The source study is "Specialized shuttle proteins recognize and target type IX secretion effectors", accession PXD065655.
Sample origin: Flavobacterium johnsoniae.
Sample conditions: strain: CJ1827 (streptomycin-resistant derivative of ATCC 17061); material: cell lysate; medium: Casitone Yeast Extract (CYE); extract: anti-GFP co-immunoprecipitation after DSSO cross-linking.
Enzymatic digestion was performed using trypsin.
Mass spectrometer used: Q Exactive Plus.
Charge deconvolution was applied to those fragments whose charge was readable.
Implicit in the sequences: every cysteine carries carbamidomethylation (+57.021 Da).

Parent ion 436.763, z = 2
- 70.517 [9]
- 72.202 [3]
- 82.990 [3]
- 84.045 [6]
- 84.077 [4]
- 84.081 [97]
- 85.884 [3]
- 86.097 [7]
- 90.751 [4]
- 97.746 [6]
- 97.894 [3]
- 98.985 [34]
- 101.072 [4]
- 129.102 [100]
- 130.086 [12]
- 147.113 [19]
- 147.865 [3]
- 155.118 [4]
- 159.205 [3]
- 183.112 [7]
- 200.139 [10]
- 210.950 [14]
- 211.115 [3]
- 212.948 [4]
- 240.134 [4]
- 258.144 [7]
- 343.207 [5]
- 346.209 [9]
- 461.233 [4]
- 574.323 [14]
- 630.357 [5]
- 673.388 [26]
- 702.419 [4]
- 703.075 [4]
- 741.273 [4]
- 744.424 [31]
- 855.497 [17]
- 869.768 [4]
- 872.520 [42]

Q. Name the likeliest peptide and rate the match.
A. {"KAVIDAQK": "99%"}

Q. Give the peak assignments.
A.
- 129.102: y1-H2O
- 84.081: immonium K-NH3
- 872.520: p
- 744.424: y7
- 673.388: y6
- 147.113: y1
- 574.323: y5
- 130.086: y1-NH3
- 200.139: b2
- 346.209: y3
- 183.112: b2-NH3
- 258.144: y2-NH3
- 86.097: immonium L/I
- 84.045: immonium Q-NH3
- 461.233: y4
- 101.072: immonium Q

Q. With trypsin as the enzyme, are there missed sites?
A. Cleavage did not occur after K1; the total is 1.

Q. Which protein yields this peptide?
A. Lipoprotein (SAMN05444388_11370, A0A1M5UA25), residues 170 to 177.

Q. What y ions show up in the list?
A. y1, y3, y4, y5, y6 and y7.